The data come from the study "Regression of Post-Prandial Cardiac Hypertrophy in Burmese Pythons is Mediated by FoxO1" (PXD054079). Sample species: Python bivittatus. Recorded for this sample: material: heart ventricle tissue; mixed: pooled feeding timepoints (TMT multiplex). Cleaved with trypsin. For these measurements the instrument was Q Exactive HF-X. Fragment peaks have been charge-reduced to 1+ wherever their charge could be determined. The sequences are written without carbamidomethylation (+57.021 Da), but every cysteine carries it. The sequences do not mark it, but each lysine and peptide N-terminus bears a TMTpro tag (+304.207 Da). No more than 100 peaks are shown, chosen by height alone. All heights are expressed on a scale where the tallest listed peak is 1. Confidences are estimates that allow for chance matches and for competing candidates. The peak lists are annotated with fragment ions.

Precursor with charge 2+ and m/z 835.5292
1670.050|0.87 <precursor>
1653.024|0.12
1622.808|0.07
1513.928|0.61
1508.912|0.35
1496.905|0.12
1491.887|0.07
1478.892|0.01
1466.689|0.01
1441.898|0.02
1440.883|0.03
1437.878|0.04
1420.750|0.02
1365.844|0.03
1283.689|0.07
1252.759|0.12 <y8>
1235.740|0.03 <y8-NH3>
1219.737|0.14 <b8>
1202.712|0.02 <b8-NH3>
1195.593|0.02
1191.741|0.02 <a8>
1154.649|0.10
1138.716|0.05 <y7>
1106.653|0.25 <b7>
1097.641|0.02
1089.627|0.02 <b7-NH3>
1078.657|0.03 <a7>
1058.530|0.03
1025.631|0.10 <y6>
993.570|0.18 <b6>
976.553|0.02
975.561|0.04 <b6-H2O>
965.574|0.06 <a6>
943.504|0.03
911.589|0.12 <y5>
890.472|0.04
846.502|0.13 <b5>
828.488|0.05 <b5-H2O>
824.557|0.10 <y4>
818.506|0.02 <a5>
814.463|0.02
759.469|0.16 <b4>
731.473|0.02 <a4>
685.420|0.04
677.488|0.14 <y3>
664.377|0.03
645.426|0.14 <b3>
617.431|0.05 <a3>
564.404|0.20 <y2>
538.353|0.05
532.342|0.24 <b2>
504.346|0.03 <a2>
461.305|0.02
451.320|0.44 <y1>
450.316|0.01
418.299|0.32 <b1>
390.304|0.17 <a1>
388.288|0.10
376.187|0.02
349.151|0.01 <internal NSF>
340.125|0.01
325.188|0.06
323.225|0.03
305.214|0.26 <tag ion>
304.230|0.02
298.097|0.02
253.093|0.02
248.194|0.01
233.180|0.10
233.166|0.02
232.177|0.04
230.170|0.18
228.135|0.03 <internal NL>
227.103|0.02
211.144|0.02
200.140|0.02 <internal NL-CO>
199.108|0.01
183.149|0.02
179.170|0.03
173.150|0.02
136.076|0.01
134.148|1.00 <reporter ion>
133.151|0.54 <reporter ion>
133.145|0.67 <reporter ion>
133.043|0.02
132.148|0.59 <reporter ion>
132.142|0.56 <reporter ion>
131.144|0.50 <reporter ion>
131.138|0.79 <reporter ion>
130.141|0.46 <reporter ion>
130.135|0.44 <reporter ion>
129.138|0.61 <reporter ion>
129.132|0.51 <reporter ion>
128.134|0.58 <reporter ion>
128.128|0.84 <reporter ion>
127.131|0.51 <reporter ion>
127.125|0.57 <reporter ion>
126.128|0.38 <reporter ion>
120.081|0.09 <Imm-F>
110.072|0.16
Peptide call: INLNSFLLK (confidence 0.99)
Modifications: only the fixed ones
Formula: C66[13C]14H134N14[15N]4O19
Theoretical neutral mass: 1669.0424 Da
Mass error: +0.9 ppm
Backbone bonds with an ion: 8 of 8
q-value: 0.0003
Precursor neutral mass: 1669.044 Da
Order not fixed by the main ion series: none